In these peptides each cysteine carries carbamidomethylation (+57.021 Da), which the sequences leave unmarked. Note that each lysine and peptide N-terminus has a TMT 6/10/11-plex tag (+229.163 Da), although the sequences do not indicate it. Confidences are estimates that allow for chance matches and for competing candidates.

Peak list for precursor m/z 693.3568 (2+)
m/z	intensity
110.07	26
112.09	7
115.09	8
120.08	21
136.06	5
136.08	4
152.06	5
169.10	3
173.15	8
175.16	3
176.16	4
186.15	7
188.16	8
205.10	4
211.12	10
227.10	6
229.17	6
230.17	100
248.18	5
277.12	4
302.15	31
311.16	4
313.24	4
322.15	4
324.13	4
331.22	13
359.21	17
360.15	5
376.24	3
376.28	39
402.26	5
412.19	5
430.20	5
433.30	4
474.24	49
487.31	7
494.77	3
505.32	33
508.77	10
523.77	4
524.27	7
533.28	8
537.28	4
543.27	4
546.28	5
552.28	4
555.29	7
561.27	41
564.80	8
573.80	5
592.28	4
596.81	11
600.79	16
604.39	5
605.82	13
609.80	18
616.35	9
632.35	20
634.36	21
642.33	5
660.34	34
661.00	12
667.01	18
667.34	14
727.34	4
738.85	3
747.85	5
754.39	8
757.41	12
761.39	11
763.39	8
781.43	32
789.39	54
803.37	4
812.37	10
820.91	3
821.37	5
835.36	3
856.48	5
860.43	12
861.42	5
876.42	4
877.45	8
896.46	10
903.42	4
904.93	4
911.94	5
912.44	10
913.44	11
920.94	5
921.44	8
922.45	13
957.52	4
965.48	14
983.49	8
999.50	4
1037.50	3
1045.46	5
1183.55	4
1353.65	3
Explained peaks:
ion	m/z
y1	376.28
y4	754.39
y6	912.44
b2	474.24
b3	561.27
b4	632.35
b5	763.39
b3-H2O	543.27
a3	533.28
tag ion	230.17
y6 M+1	913.44
Best hit: M(+15.99)PSAMCSK
Probability correct: 0.95
Other contenders: none
Modifications: oxidation on M1
Chemical formula: C51[13C]8H102N12[15N]2O17S3
Theoretical neutral mass: 1384.6919 Da
Precursor error: +5.2 ppm
Backbone bonds with an ion: 5 of 7
Species: Mus musculus
Order taken from the database: M1-P2, C6-S7

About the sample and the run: Sample origin: Mus musculus. Conditions of this sample: strain: C57BL/6J; material: pancreatic islets.